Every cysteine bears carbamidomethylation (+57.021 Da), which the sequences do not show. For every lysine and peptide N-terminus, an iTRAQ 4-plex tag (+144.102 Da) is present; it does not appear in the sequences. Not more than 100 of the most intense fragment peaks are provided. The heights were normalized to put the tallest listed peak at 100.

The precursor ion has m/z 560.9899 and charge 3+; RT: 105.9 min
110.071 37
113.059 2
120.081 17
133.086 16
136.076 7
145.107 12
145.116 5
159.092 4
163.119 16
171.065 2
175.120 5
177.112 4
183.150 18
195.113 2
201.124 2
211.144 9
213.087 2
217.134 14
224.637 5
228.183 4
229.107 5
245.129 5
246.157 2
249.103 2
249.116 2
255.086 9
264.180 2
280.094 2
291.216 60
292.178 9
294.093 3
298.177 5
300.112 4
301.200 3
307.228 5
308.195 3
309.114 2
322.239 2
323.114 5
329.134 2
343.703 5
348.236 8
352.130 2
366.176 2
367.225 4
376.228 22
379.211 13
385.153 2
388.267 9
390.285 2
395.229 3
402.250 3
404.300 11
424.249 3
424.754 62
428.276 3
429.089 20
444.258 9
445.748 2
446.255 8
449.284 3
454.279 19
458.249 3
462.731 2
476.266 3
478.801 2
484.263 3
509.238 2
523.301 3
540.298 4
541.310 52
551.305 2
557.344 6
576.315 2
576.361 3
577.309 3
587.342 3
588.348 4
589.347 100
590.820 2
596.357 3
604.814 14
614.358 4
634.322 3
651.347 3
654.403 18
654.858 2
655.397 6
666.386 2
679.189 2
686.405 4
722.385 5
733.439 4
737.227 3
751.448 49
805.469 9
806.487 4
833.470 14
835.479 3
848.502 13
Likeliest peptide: FSPIPFPPLSYK (99%)
Elemental formula: C79[13C]6H125N15[15N]2O18; Error: -3.1 ppm; Explained intensity: 59%; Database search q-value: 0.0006; From protein: Pre-mRNA-processing-splicing factor 8 (PRPF8, Q6P2Q9); Position in protein: 822-833; Organism: Homo sapiens; Residues whose order the peaks leave open: P8-L9
Assignments: Imm-F = 120.08; Imm-Y = 136.08; internal-PI-CO = 183.15; internal-PP = 195.11; internal-LS = 201.12; internal-PI = 211.14; internal-PF-CO = 217.13; internal-PF = 245.13; a1 = 264.18; y1 = 291.22; b1 = 292.18; internal-SPI = 298.18; internal-PIP = 308.20; y5-H2O 2+ = 367.23; y5 2+ = 376.23; b2 = 379.21; internal-SPIP = 395.23; y6 2+ = 424.75; y2 = 454.28; b3-H2O = 458.25; b3 = 476.27; y3-H2O = 523.30; y3 = 541.31; b4 = 589.35; b5 = 686.41; y5-H2O = 733.44; y5 = 751.45; a6 = 805.47; b6 = 833.47; y6 = 848.50

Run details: The biological source of the sample is Homo sapiens. Conditions of this sample: strain: HCT116; material: cells; health: colorectal cancer; itraq mix: metastatic clone (116, 117) vs non-metastatic parent clone (114, 115). The enzyme used for digestion was trypsin. Analysis was carried out on LTQ Orbitrap Velos.